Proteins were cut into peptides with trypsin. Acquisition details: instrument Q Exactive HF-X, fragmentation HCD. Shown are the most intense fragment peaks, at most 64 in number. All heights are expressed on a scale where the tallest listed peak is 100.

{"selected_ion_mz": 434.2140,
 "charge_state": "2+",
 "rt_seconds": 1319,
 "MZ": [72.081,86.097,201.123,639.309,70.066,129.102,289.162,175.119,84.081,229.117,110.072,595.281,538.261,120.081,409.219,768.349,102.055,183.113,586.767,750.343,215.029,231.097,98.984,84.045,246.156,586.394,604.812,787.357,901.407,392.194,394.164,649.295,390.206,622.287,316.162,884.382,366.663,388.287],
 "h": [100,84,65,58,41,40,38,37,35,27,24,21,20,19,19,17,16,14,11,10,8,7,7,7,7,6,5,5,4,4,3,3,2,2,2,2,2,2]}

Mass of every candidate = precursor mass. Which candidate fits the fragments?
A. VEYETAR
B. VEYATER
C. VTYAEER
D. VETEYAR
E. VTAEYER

Result: D, VETEYAR. The matched b and y ions number 5 for A, 4 for B, 3 for C, 7 for D and 3 for E.

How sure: 99%
Ions assigned: 72.081 is immonium V, 84.045 is immonium E-H2O, 102.055 is immonium E, 175.119 is y1, 201.123 is a2, 229.117 is b2, 231.097 is int ET, 246.156 is y2, 392.194 is y3-NH3, 409.219 is y3, 538.261 is y4, 622.287 is y5-NH3, 639.309 is y5, 750.343 is y6-H2O, 768.349 is y6